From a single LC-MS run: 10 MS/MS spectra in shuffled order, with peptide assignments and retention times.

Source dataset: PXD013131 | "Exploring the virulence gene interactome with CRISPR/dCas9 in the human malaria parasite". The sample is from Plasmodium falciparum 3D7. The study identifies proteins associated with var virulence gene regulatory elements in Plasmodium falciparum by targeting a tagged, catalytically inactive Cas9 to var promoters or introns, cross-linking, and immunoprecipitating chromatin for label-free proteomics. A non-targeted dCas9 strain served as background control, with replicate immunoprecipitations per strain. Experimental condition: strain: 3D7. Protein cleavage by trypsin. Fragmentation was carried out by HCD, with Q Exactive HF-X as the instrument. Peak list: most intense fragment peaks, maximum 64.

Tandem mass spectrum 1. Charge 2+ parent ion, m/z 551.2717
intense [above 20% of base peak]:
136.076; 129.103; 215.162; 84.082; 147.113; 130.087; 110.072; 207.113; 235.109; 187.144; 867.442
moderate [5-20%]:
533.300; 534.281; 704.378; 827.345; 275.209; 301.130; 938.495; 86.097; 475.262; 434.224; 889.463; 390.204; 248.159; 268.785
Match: YAYHYEKK
Confidence in the match: fairly confident
Annotation:
84.082 immonium K-NH3
110.072 immonium H
129.103 y1-H2O
130.087 y1-NH3
136.076 immonium Y
147.113 y1
207.113 a2
235.109 b2
275.209 y2
301.130 internal-YH
434.224 y6^2
704.378 y5
827.345 b6
867.442 y6
RT (min): 18.3

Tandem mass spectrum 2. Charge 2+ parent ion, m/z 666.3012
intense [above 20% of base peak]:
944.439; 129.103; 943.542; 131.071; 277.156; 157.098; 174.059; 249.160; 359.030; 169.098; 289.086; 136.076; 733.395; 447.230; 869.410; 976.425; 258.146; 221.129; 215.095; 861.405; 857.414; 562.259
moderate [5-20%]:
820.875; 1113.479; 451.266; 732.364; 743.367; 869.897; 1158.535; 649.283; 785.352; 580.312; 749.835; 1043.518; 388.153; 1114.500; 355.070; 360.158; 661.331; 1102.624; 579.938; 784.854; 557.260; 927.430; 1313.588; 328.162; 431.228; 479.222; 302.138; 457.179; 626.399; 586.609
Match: (+42.01)-MDVSNYEYLR
Confidence in the match: confident
Annotation:
136.076 immonium Y
174.059 b1
289.086 b2
360.158 a3
388.153 b3
451.266 y3
457.179 b4-H2O
580.312 y4
743.367 y5
857.414 y6
927.430 y7-NH3
944.439 y7
1043.518 y8
1158.535 y9
RT (min): 79.6

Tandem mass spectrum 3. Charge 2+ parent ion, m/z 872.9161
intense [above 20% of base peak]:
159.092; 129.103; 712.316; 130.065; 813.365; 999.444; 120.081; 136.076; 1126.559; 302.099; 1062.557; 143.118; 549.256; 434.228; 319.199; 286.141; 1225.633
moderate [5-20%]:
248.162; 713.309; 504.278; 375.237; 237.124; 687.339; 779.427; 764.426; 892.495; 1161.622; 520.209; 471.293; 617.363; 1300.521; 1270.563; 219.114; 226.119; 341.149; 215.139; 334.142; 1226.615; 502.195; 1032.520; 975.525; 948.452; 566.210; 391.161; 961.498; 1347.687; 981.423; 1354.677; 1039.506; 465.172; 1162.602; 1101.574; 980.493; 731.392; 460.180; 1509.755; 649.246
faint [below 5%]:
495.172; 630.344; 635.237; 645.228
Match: FADGEVSM(+15.99)QFLESIR
Confidence in the match: confident
Annotation:
120.081 immonium F
219.114 b2
286.141 internal-GEV
302.099 internal-DGE
334.142 b3
375.237 y3
391.161 b4
502.195 b5-H2O
504.278 y4
520.209 b5
617.363 y5
764.426 y6
892.495 y7
975.525 y8-CH4SO
1039.506 y8
1062.557 y9-CH4SO
1126.559 y9
1225.633 y10
1347.687 y12-CH4SO
1354.677 y11
RT (min): 74.3

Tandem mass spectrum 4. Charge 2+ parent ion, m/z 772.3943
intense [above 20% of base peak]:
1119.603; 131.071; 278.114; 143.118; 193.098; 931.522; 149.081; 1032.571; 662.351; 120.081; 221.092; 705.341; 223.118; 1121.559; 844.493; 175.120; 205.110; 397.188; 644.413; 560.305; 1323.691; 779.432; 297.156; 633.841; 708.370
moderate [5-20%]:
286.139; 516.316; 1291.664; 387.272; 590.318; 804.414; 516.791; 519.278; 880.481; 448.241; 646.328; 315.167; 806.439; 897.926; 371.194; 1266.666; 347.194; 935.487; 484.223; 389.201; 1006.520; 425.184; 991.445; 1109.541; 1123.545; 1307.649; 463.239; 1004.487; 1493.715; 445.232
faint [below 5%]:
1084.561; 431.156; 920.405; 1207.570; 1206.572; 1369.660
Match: GYGFSTSAEKEIVR
Confidence in the match: confident
Annotation:
120.081 immonium F
175.120 y1
193.098 a2
221.092 b2
278.114 b3
387.272 y3
397.188 a4
425.184 b4
516.316 y4
516.791 y9^2
560.305 y10^2
633.841 y11^2
644.413 y5
662.351 y12^2
844.493 y7
931.522 y8
1032.571 y9
1119.603 y10
1266.666 y11
1323.691 y12
1369.660 b13
RT (min): 42.4

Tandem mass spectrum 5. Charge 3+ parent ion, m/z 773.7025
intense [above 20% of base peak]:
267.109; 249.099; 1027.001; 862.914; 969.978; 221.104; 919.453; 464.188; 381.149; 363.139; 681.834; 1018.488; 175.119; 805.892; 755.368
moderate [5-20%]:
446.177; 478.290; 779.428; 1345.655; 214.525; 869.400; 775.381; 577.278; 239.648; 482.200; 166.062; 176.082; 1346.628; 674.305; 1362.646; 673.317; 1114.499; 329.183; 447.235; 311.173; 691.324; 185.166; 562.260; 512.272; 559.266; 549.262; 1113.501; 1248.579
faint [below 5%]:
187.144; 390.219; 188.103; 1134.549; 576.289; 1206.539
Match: EHNTLNTFPNMALNEDFRR
Confidence in the match: confident
Annotation:
175.119 y1
239.648 y3^2
249.099 b2-H2O
267.109 b2
311.173 internal-NTL-H2O
329.183 internal-NTL
363.139 b3-H2O
381.149 b3
464.188 b4-H2O
478.290 y3
482.200 b4
576.289 y9^2
577.278 b5-H2O
673.317 y11-NH3^2
681.834 y11^2
755.368 y12^2
805.892 y13^2
862.914 y14^2
919.453 y15^2
969.978 y16^2
1018.488 y17-NH3^2
1027.001 y17^2
1248.579 y10-NH3
RT (min): 56.7

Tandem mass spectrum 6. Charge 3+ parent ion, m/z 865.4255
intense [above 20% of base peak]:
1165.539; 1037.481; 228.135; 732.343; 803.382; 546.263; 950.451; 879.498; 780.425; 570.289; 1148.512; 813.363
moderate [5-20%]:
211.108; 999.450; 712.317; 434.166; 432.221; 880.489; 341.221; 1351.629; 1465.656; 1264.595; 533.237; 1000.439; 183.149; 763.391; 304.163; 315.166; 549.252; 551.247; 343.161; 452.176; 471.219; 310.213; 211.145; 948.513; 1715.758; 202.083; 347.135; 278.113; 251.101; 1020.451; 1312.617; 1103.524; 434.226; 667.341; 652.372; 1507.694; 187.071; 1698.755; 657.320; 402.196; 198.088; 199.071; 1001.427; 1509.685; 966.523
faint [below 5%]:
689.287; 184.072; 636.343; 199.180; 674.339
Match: VQLNDPIVSYNSVQSFAWNQER
Confidence in the match: confident
Annotation:
183.149 internal-PI-CO
184.072 internal-NS-H2O
202.083 internal-NS
211.108 b2-NH3
211.145 internal-PI
228.135 b2
251.101 internal-SY
278.113 internal-YN
304.163 y2
310.213 internal-PIV
315.166 internal-SVQ
341.221 b3
343.161 internal-LND
402.196 y6^2
432.221 y3
452.176 internal-SYNS
471.219 internal-QLND
546.263 y4
570.289 b5
667.341 b6
732.343 y5
763.391 b7-NH3
780.425 b7
803.382 y6
879.498 b8
948.513 b9-H2O
950.451 y7
966.523 b9
1020.451 y8-NH3
1037.481 y8
1148.512 y9-NH3
1165.539 y9
1264.595 y10
1351.629 y11
1698.755 y14-NH3
1715.758 y14
RT (min): 81.9

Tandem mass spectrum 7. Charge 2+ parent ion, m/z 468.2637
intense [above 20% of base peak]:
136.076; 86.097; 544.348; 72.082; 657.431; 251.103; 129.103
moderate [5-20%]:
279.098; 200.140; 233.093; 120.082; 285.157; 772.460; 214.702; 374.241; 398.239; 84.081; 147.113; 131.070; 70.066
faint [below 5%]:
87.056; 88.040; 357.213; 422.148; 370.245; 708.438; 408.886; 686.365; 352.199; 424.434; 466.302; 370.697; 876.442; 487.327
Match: YDIGLNIK
Confidence in the match: confident
Annotation:
84.081 immonium K-NH3
86.097 immonium L/I
87.056 immonium N
88.040 immonium D
129.103 y1-H2O
136.076 immonium Y
147.113 y1
251.103 a2
279.098 b2
285.157 internal-GLN
357.213 y3-NH3
374.241 y3
398.239 internal-IGLN
487.327 y4
544.348 y5
657.431 y6
772.460 y7
RT (min): 55.3

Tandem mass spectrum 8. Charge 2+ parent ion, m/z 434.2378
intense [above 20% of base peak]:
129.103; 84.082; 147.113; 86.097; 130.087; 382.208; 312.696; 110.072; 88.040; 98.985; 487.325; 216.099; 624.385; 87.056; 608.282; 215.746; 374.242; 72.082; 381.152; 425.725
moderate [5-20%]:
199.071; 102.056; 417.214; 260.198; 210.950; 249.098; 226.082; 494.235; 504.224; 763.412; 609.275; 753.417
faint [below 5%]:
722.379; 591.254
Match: NEHINIK
Confidence in the match: confident
Annotation:
84.082 immonium K-NH3
86.097 immonium L/I
87.056 a1
102.056 immonium E
110.072 immonium H
129.103 y1-H2O
130.087 y1-NH3
147.113 y1
216.099 a2
226.082 b2-H2O
260.198 y2
312.696 y5^2
374.242 y3
381.152 b3
425.725 p-NH3^2
487.325 y4
494.235 b4
591.254 b5-NH3
608.282 b5
624.385 y5
753.417 y6
RT (min): 20.1

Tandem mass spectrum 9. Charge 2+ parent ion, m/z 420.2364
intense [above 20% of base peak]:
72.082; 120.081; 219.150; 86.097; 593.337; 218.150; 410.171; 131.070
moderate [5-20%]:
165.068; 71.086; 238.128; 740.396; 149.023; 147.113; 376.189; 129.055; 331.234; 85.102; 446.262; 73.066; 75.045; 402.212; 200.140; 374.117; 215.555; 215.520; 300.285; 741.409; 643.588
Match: VFFDIAK
Confidence in the match: confident
Annotation:
72.082 immonium V
86.097 immonium L/I
120.081 immonium F
147.113 y1
200.140 y2-H2O
218.150 y2
219.150 a2
331.234 y3
376.189 internal-FDI
410.171 internal-FFD
446.262 y4
593.337 y5
740.396 y6
RT (min): 58.0

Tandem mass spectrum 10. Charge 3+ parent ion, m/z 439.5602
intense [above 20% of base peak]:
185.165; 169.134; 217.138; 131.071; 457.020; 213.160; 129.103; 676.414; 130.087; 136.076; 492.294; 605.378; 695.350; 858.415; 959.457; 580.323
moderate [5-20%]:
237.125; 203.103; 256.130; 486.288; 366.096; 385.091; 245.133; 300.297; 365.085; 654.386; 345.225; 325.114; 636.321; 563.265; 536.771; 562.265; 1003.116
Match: LMLTYDYNKR
Confidence in the match: confident
Annotation:
136.076 immonium Y
217.138 a2
245.133 b2
580.323 y4
695.350 y5
858.415 y6
959.457 y7
RT (min): 41.4